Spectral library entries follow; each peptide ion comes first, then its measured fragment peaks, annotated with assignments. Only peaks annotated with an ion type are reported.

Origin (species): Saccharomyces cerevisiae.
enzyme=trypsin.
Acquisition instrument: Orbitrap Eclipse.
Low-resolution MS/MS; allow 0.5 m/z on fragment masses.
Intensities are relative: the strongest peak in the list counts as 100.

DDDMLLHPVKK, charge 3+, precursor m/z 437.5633
203.03 (9) "a(2)"
231.04 (25) "b(2)"
304.68 (12) "y(5) 2+"
343.17 (7) "b(6)-H2O 2+"
346.03 (10) "b(3)"
361.73 (10) "y(6) 2+"
417.75 (38) "y(7) 2+"
431.93 (21) "precursor-H2O 3+"
483.23 (21) "y(8) 2+"
531.78 (12) "y(9)-H2O 2+"
540.75 (100) "y(9) 2+"
583.17 (7) "b(10) 2+"
598.24 (7) "y(10) 2+"
703.21 (2) "b(6)"
840.31 (1) "b(7)"
Conf.: near certain, 99%